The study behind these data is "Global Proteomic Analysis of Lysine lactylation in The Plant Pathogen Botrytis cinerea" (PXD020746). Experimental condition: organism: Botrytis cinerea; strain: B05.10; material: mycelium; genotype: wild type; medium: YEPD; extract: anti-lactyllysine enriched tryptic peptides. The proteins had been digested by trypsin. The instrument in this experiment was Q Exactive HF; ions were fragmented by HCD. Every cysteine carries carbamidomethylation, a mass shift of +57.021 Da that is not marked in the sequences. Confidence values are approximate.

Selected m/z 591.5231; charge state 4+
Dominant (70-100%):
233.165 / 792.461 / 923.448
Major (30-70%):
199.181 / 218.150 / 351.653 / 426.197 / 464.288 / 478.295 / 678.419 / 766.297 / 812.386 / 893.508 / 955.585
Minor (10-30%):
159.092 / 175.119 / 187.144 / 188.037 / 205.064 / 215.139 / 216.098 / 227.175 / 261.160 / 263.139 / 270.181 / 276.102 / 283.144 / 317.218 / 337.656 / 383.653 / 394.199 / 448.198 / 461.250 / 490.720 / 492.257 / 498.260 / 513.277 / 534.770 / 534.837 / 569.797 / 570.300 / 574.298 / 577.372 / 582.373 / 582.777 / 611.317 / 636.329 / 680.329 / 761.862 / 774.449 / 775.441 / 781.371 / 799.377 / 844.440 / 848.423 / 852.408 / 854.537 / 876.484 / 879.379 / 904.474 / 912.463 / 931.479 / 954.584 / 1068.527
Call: GM(ox)M(ox)QFLTYYQHSSGQFHLR
Estimated confidence: fairly high, 90%
Competing matches: -
Modifications: oxidation on M2 and oxidation on M3 | Monoisotopic mass: 2362.0623 Da | Bond coverage: 8 of 18 | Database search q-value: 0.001 | Observed mass: 2362.063 Da | Order not fixed by the main ion series: G1-M2, M3-L6, Y9-Q10, S13-L18
Fragment annotation: 175.119 y_1 | 205.064 b_2 | 534.770 y_9^2+ | 680.329 y_11^2+ | 761.862 y_12^2+ | 812.386 y_13^2+ | 844.440 y_7 | 931.479 y_8 | 1068.527 y_9